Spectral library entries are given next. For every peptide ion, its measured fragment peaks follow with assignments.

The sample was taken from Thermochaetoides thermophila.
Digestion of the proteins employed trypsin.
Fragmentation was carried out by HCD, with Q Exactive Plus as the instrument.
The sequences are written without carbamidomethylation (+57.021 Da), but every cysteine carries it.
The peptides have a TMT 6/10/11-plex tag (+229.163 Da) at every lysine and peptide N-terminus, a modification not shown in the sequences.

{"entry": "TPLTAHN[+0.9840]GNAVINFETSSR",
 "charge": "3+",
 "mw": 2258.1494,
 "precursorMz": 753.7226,
 "peaks": [[110.071, 0.77, "Imm-H"], [120.080, 0.05, "Imm-F"], [136.075, 0.04], [156.076, 0.05], [173.462, 0.07], [173.472, 0.08], [175.119, 0.11, "y1"], [230.170, 0.25, "tag ion"], [248.180, 0.10], [253.093, 0.10, "int(HN[+0.9840])"], [303.222, 0.06, "a1"], [331.217, 0.29, "b1"], [358.134, 0.05, "int(N[+0.9840]GNA)"], [376.275, 0.12], [411.754, 0.10], [425.752, 0.18, "b6++"], [433.296, 0.11], [434.757, 0.14], [450.229, 0.14, "y4"], [455.797, 0.04], [483.265, 0.29, "b7++"], [511.776, 0.11, "b8++"], [513.360, 0.04, "a3"], [539.325, 0.09], [539.818, 0.05], [541.353, 0.16, "b3"], [546.292, 0.04], [546.380, 0.09], [546.789, 0.04], [552.316, 0.06], [554.800, 0.09], [559.792, 0.12, "b9-H2O++"], [568.797, 0.52, "b9++"], [579.273, 0.10, "y5"], [590.317, 0.15], [595.310, 0.18, "b10-H2O++"], [598.374, 0.06], [604.316, 0.64, "b10++"], [614.405, 0.06, "a4"], [624.390, 0.11, "b4-H2O"], [631.342, 0.06], [639.852, 0.17], [642.401, 0.47, "b4"], [644.844, 0.04, "b11-H2O++"], [645.341, 0.07, "b11-NH3++"], [647.357, 0.14], [652.421, 0.04], [653.850, 0.27, "b11++"], [669.413, 0.06], [685.443, 0.15, "a5"], [695.428, 0.17, "b5-H2O"], [704.324, 0.05], [704.827, 0.06], [710.395, 0.04, "b12++"], [710.892, 0.05, "b12++ iso1"], [711.159, 0.06], [711.406, 0.09], [711.658, 0.08], [712.437, 0.05], [713.438, 1.00, "b5"], [726.341, 0.19, "y6"], [727.409, 0.05], [733.076, 0.05], [733.398, 0.04], [739.392, 0.07], [740.409, 0.05], [747.713, 0.13, "parent-H2O+++"], [764.858, 0.06, "y14-H2O++"], [767.416, 0.06, "b13++"], [773.864, 0.16, "y14++"], [780.481, 0.05], [804.436, 0.12], [822.502, 0.05, "a6"], [823.359, 0.06, "y7-NH3"], [824.429, 0.04], [824.930, 0.07], [840.383, 0.55, "y7"], [845.452, 0.04], [850.499, 0.15, "b6"], [860.980, 0.05], [910.589, 0.05], [936.445, 0.06, "y8-NH3"], [951.537, 0.04], [953.467, 0.77, "y8"], [963.446, 0.05], [963.975, 0.06], [964.975, 0.06, "y18++"], [966.500, 0.05], [967.014, 0.04], [1051.585, 0.14], [1052.537, 0.36, "y9"], [1054.077, 0.04], [1062.522, 0.04], [1123.572, 0.17, "y10"], [1237.617, 0.12, "y11"], [1294.637, 0.35, "y12"], [1363.657, 0.07], [1391.646, 0.05, "y13-H2O"], [1392.643, 0.09, "y13-NH3"], [1409.663, 0.41, "y13"]]}
P(correct): 0.99

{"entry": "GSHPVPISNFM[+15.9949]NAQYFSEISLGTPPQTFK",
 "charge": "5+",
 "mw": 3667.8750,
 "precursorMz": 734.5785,
 "peaks": [[110.071, 0.05, "Imm-H"], [120.081, 0.21, "Imm-F"], [136.075, 0.16, "Imm-Y"], [159.076, 0.03, "int(GT)"], [169.133, 0.04], [173.128, 0.05, "int(IS-CO)"], [173.460, 0.06], [173.470, 0.31], [175.119, 0.04], [201.123, 0.06, "int(IS)"], [217.081, 0.05, "int(SE)"], [226.118, 0.08, "int(PQ)"], [230.170, 0.15, "tag ion"], [248.181, 0.07], [283.143, 0.04], [284.123, 0.04], [302.134, 0.07], [323.170, 0.06, "int(PPQ)"], [340.207, 0.23], [354.204, 0.15, "b5++"], [365.239, 0.04], [376.275, 0.26, "y1"], [412.219, 0.04, "int(PISN)"], [416.741, 0.04, "y5-NH3++"], [425.254, 0.14, "y5++"], [431.177, 0.12], [433.296, 0.04], [447.313, 0.05], [459.274, 0.06, "b7++"], [464.774, 0.06, "y6-H2O++"], [471.577, 0.05], [473.328, 0.10], [473.781, 1.00, "y6++"], [509.591, 0.04], [511.281, 0.30, "b3"], [513.962, 0.05], [523.344, 0.19, "y2"], [533.271, 0.06], [534.344, 0.04], [538.972, 0.04], [544.261, 0.06], [550.807, 0.06, "b9-H2O++"], [559.810, 0.15, "b9++"], [608.335, 0.05, "b4"], [619.348, 0.07], [624.392, 0.23, "y3"], [633.345, 0.18, "b10++"], [644.363, 0.05, "y10-NH3++"], [645.841, 0.05], [649.007, 0.04], [652.348, 0.03], [666.401, 0.03], [679.408, 0.11, "a5"], [687.403, 0.04], [699.458, 0.03], [706.396, 0.04], [706.863, 0.14, "b11++"], [707.408, 0.41, "b5"], [718.433, 0.06], [729.421, 0.05], [737.927, 0.03], [738.427, 0.04], [752.449, 0.13, "y4"], [763.884, 0.12, "b12++"], [767.404, 0.05], [777.424, 0.07], [788.949, 0.05], [791.446, 0.06], [792.440, 0.04], [797.402, 0.06], [799.399, 0.13, "b13++"], [807.917, 0.04], [808.417, 0.05], [816.961, 0.07], [849.504, 0.34, "y5"], [852.474, 0.06], [852.981, 0.09], [854.481, 0.12], [854.921, 0.05, "b14-NH3++"], [863.431, 0.22, "b14++"], [876.494, 0.05], [891.401, 0.05], [896.471, 0.04], [900.575, 0.08], [909.500, 0.23], [917.537, 0.06, "b7"], [925.521, 0.07], [928.541, 0.04, "y6-H2O"], [944.958, 0.10, "b15++"], [946.555, 0.38, "y6"], [966.036, 0.05], [989.586, 0.04], [1018.496, 0.04, "b16++"], [1019.468, 0.04], [1025.546, 0.05], [1038.598, 0.04], [1053.508, 0.03, "b17-NH3++"], [1104.625, 0.05, "y8"], [1304.734, 0.04, "y10"], [1931.742, 0.04]]}
P(correct): 0.99

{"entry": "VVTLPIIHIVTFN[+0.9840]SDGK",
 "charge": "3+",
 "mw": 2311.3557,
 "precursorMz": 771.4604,
 "peaks": [[107.295, 0.02], [110.071, 0.80, "Imm-H"], [120.080, 0.05, "Imm-F"], [136.075, 0.03], [159.091, 0.02], [166.060, 0.02], [173.462, 0.05], [173.472, 0.05], [175.119, 0.02], [183.149, 0.03, "int(LP-CO)"], [185.164, 0.02], [211.143, 0.04, "int(LP)"], [223.155, 0.13, "int(IH-CO)"], [230.170, 0.20, "tag ion"], [248.180, 0.07], [251.150, 0.13, "int(IH)"], [279.145, 0.02], [301.243, 0.02, "a1"], [329.238, 0.06, "b1"], [332.207, 0.04], [350.217, 0.04, "int(HIV)"], [364.234, 0.04, "int(IIH)"], [370.248, 0.21], [376.275, 0.15, "y1"], [426.790, 0.07], [428.306, 0.07, "b2"], [433.257, 0.02], [433.296, 0.42, "y2"], [473.328, 0.03], [483.332, 0.07], [489.359, 0.04], [504.332, 0.02], [529.354, 0.14, "b3"], [529.864, 0.02], [537.864, 0.08], [543.337, 0.02], [544.331, 0.02], [548.323, 0.09, "y3"], [551.362, 0.02], [551.862, 0.78, "b8++"], [591.366, 0.06], [594.407, 0.03], [608.404, 0.25, "b9++"], [614.442, 0.03, "a4"], [624.428, 0.07, "b4-H2O"], [634.353, 0.02], [635.355, 0.49, "y4"], [641.434, 0.02], [642.438, 0.66, "b4"], [656.416, 0.02], [657.938, 0.11, "b10++"], [659.355, 0.02], [673.442, 0.02, "int(PIIHIV)"], [674.358, 0.05, "y10++"], [675.914, 0.05], [681.912, 0.02], [682.412, 0.03], [699.457, 0.15, "b11-H2O++"], [704.376, 0.02], [708.466, 0.03, "b11++"], [719.427, 0.03], [732.364, 0.02, "y5-H2O"], [733.356, 0.04, "y5-NH3"], [739.491, 0.05, "b5"], [749.380, 0.02], [750.382, 0.47, "y5"], [757.779, 0.02], [765.789, 0.03, "parent-NH3+++"], [817.425, 0.02], [824.581, 0.06, "a6"], [839.513, 0.02, "b13++"], [848.471, 0.02], [851.576, 0.03], [852.574, 0.71, "b6"], [853.482, 0.03], [859.477, 0.02], [879.440, 0.02, "y6-H2O"], [897.450, 0.34, "y6"], [910.025, 0.02], [910.526, 0.03], [937.663, 0.07, "a7"], [946.470, 0.02], [964.653, 0.03], [965.658, 1.00, "b7"], [980.488, 0.04, "y7-H2O"], [984.080, 0.02], [984.582, 0.03], [997.494, 0.02], [998.498, 0.53, "y7"], [1017.070, 0.02], [1040.625, 0.03], [1079.539, 0.04], [1080.565, 0.02], [1096.560, 0.02], [1097.566, 0.53, "y8"], [1102.724, 0.02, "b8"], [1118.606, 0.02], [1192.643, 0.02, "y9-H2O"], [1210.649, 0.19, "y9"], [1347.711, 0.04, "y10"]]}
P(correct): 0.99

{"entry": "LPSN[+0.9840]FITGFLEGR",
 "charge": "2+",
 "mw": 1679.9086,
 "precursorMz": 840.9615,
 "peaks": [[120.080, 0.12, "Imm-F"], [136.075, 0.05], [148.741, 0.03], [158.092, 0.03, "y1-NH3"], [159.091, 0.06], [173.149, 0.05], [173.464, 0.35], [173.474, 0.10], [175.118, 0.10, "y1"], [175.156, 0.03], [176.159, 0.03], [230.170, 0.54, "tag ion"], [232.140, 0.16, "y2"], [248.180, 0.05], [308.194, 0.04], [315.258, 0.33, "a1"], [322.186, 0.26], [328.113, 0.04], [335.227, 0.08], [343.253, 0.52, "b1"], [370.745, 0.12], [376.275, 0.21], [399.257, 0.17], [423.223, 0.07], [432.264, 0.05], [434.776, 0.17], [447.312, 0.07], [457.297, 0.05], [473.328, 0.08], [489.359, 0.06], [505.318, 0.04], [521.794, 0.06], [523.341, 0.04], [524.251, 0.04], [545.350, 0.07], [568.293, 0.06], [570.380, 0.15], [619.399, 0.03], [623.315, 0.06], [642.365, 0.14, "b4"], [669.449, 0.18], [692.417, 0.20], [693.880, 0.03], [705.398, 0.08], [729.438, 0.03], [736.399, 0.09], [740.487, 0.10], [750.327, 0.05], [779.404, 0.09, "y7"], [789.435, 0.09, "b5"], [797.506, 0.30], [805.503, 0.23], [807.432, 0.07], [821.400, 0.03], [831.955, 0.05, "parent-H2O++"], [836.437, 0.03], [836.928, 0.03], [849.400, 0.06], [868.544, 0.53], [891.496, 0.07], [892.488, 0.05, "y8"], [895.417, 0.06], [908.481, 0.13], [962.491, 0.05], [974.532, 0.04], [977.018, 0.04], [979.519, 0.10], [981.625, 0.13], [990.469, 0.03], [1003.561, 0.05, "b7"], [1030.551, 0.05], [1039.559, 0.28, "y9"], [1052.671, 0.06], [1057.556, 0.03], [1060.589, 0.04, "b8"], [1065.049, 0.03], [1069.199, 0.03], [1071.589, 0.07], [1080.555, 0.11], [1081.574, 0.05], [1135.588, 0.05], [1154.579, 0.04, "y10"], [1195.592, 0.11], [1207.649, 0.05, "b9"], [1222.042, 0.03], [1241.615, 0.04, "y11"], [1321.654, 0.04, "y12-NH3"], [1323.652, 0.05], [1324.650, 0.06], [1338.666, 1.00, "y12"], [1380.667, 0.05], [1381.668, 0.07], [1450.779, 0.04], [1451.751, 0.05], [1467.703, 0.04], [1468.706, 0.07], [1523.785, 0.12], [1525.802, 0.16], [1526.793, 0.17], [1538.735, 0.03]]}
P(correct): 0.99

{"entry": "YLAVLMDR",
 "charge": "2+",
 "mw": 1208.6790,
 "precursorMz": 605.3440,
 "peaks": [[104.052, 0.07, "Imm-M"], [110.071, 0.21], [112.087, 0.07, "Imm-R-NH3"], [116.070, 0.06], [120.080, 0.34], [136.075, 0.09, "Imm-Y"], [143.117, 0.05], [147.076, 0.07], [158.092, 0.08, "y1-NH3"], [159.091, 0.09], [169.133, 0.07], [173.466, 0.30], [175.118, 1.00, "y1"], [197.128, 0.08], [217.134, 0.08], [226.089, 0.05], [227.102, 0.04], [230.170, 0.67, "tag ion"], [232.140, 0.11], [244.128, 0.29], [245.127, 0.12], [248.180, 0.17], [257.170, 0.07], [273.119, 0.14, "y2-NH3"], [284.123, 0.05], [315.259, 0.05], [343.253, 0.16], [344.195, 0.08], [365.238, 0.19, "a1"], [376.274, 0.42], [381.115, 0.04], [393.232, 0.30, "b1"], [398.141, 0.08], [404.159, 0.10, "y3-NH3"], [421.186, 0.04, "y3"], [443.281, 0.08], [447.312, 0.08], [457.785, 0.05], [489.358, 0.06], [504.333, 0.07], [505.320, 0.05], [506.316, 0.23, "b2"], [511.224, 0.05], [513.333, 0.06], [517.242, 0.06, "y4-NH3"], [530.313, 0.05], [534.270, 0.07, "y4"], [539.645, 0.15], [539.980, 0.08], [540.314, 0.07], [544.327, 0.04], [560.395, 0.08], [569.348, 0.16], [577.354, 0.41, "b3"], [579.337, 0.08], [584.335, 0.07], [588.666, 0.10], [589.002, 0.07], [596.341, 0.06, "parent-H2O++"], [626.357, 0.06], [633.339, 0.07, "y5"], [644.380, 0.06], [648.427, 0.05, "a4"], [650.041, 0.05], [650.376, 0.06], [669.451, 0.05], [670.452, 0.05], [672.401, 0.06], [675.419, 0.05], [676.422, 0.70, "b4"], [679.877, 0.07], [691.401, 0.07], [693.341, 0.05], [700.389, 0.21], [704.376, 0.25, "y6"], [709.479, 0.07], [736.420, 0.08], [756.517, 0.10], [757.520, 0.12], [785.474, 0.06], [789.507, 0.48, "b5"], [813.474, 0.10], [817.458, 0.38, "y7"], [820.438, 0.34], [821.455, 0.06], [829.472, 0.05], [857.491, 0.08], [858.493, 0.09], [895.495, 0.07], [920.544, 0.12, "b6"], [939.511, 0.06], [967.508, 0.11], [976.456, 0.06], [980.522, 0.28], [1035.572, 0.47, "b7"], [1037.548, 0.05], [1051.558, 0.15], [1052.559, 0.68], [1054.568, 0.63], [1055.567, 0.82]]}
P(correct): 0.99